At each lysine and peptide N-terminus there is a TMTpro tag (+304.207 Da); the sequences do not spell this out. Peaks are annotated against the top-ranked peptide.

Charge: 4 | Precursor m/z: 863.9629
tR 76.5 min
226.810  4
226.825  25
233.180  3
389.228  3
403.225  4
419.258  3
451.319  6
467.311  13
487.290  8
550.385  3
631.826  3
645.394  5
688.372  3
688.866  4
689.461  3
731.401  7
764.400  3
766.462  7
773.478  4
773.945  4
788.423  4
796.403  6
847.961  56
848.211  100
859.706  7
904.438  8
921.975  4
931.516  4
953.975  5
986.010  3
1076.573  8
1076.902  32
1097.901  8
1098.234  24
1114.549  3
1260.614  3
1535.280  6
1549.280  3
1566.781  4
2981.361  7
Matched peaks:
- y5++, 467.311
- y8++ +QLD, 645.394
- y10++ +QE, 773.945
- y13++ +SEV, 931.516
- b4++, 403.225
- b8++, 631.826
- b9++ +L, 688.372
- b11++ +SE, 796.403
- b13++ +SE, 904.438
- b14++ +V, 953.975
- b19++, 1260.614
- y3-NH3+, 689.461
- b4-NH3+, 788.423
- precursor-CH4SO++++, 847.961
- precursor-NH3++++, 859.706
- precursor-CH4SO++++ iso1, 848.211
Peptide candidates:
1) TNREPVM(+15.99)NLSESEVQEQLDNLVKR (high, 90%)
Modifications: oxidation on M7; Matched intensity: 56%

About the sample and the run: Proteins were cut into peptides with trypsin. The mass spectrometer was Orbitrap Fusion Lumos.